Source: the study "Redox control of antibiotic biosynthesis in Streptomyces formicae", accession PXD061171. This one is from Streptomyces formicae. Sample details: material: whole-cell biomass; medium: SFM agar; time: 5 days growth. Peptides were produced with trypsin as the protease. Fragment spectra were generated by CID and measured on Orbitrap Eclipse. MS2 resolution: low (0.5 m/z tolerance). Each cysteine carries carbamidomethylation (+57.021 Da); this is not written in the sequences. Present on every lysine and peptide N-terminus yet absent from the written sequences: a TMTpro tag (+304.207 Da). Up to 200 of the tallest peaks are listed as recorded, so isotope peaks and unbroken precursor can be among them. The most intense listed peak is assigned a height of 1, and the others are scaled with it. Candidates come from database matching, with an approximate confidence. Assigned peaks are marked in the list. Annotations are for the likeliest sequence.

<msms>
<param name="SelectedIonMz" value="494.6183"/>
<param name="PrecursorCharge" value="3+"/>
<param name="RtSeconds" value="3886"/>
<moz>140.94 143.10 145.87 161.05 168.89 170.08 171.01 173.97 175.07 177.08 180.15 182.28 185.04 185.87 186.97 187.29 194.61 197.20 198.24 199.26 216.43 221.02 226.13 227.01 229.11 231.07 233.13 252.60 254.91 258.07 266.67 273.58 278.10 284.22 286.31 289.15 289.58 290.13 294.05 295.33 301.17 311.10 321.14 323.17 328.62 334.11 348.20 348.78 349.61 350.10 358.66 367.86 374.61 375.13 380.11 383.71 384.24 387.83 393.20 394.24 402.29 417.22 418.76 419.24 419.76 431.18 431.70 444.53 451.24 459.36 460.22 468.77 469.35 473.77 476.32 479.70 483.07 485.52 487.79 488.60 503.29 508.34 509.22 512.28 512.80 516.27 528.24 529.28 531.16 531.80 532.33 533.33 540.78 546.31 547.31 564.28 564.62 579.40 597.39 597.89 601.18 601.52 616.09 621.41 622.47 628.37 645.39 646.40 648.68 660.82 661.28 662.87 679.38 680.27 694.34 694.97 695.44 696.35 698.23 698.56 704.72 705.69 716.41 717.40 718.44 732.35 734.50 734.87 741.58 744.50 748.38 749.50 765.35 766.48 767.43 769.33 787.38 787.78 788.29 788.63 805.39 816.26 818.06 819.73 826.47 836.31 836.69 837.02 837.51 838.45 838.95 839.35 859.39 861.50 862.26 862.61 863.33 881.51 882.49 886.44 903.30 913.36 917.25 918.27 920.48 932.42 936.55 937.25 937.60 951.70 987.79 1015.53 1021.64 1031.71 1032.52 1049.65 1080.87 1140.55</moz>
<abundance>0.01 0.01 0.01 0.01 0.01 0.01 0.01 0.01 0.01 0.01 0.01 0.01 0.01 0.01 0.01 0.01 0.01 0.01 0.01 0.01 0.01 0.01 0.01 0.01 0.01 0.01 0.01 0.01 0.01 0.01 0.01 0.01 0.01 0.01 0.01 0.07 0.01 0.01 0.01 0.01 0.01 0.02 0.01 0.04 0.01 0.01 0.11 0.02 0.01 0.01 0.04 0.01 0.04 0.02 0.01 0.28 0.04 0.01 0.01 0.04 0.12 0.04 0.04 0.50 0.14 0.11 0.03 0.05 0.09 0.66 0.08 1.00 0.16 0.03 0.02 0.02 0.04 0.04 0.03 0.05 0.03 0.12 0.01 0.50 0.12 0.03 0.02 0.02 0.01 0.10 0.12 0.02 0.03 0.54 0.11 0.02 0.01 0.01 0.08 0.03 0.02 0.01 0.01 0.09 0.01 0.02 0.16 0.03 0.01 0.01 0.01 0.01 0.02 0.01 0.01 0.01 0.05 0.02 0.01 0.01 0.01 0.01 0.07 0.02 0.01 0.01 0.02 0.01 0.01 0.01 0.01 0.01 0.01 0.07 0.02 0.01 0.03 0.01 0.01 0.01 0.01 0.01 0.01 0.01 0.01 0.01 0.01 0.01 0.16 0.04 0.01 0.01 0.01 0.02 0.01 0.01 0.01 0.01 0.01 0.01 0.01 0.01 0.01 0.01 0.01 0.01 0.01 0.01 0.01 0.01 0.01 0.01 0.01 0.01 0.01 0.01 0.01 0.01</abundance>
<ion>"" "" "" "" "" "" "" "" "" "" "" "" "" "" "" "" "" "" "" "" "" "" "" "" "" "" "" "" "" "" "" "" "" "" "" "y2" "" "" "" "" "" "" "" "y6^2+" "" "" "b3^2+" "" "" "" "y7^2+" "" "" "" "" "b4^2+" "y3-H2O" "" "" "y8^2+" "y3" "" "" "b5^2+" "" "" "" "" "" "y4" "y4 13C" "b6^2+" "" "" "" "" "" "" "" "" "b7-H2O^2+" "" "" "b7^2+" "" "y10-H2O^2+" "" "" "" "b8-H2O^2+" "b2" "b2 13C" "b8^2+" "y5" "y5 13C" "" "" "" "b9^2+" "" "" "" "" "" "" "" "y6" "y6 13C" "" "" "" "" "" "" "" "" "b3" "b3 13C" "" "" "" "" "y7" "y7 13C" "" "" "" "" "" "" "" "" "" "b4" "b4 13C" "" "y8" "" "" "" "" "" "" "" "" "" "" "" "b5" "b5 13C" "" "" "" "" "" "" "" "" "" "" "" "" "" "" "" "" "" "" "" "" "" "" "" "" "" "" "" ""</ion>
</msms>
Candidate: QVYAAVSGLNR
Certainty: 0.99
Close rivals: none found
Mods: only the fixed ones; Chemical formula: C59[13C]7H109N17[15N]2O19; Calculated monoisotopic mass: 1480.8323 Da; Error: +0.5 ppm; Intensity explained: 72%; Bond coverage: 8 of 10; Protein: Ig-like domain repeat protein (KY5_3740, A0A291QB17); Location: 94-104; Protein's organism: Streptomyces formicae; Observed mass: 1480.833 Da; Order taken from the database: Q1-V2, N10-R11